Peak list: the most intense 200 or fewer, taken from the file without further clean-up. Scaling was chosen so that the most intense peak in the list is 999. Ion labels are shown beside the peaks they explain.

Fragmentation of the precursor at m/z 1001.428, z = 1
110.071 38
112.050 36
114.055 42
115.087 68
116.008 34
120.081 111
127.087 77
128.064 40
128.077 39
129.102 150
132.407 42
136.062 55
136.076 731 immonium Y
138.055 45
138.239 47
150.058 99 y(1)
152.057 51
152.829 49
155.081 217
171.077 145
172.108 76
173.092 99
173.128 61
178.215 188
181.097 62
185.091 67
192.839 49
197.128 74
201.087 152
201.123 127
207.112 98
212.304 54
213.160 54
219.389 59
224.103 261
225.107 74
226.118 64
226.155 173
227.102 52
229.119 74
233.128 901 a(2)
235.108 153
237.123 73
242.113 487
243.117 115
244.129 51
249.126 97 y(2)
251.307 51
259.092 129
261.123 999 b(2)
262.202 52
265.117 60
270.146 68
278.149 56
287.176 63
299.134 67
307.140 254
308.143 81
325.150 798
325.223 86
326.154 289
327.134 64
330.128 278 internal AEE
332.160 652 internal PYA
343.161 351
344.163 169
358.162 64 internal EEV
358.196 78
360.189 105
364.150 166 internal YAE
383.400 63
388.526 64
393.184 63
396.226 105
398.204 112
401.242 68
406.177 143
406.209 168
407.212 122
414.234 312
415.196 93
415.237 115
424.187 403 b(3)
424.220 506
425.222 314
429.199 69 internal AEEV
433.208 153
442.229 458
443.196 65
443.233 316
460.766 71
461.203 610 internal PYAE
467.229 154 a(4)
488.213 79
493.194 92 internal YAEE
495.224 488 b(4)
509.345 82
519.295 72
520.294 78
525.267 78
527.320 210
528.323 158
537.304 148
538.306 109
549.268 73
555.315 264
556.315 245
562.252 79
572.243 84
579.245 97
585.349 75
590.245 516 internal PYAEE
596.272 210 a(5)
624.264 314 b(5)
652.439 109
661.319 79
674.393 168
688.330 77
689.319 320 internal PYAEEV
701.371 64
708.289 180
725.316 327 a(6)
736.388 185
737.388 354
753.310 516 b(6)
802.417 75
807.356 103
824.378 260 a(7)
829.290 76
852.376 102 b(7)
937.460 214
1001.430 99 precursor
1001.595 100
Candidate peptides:
  YPYAEEVM | confident
Mods: none
Molecular formula: C46H64N8O15S
Cleavages seen: 6 of 7
From protein: Beta-glucuronidase (GUSB, P08236)
Position in protein: 386-393
Taxon: Homo sapiens
Order not shown by the fragments: Y1-P2

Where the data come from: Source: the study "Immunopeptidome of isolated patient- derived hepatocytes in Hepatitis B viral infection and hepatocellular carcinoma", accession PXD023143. Organism of origin: Homo sapiens. Recorded for this sample: extract: HLA-I bound peptides (immunoprecipitation). No protease was used to prepare these peptides. Precursors were fragmented using HCD; instrument: Orbitrap Fusion Lumos.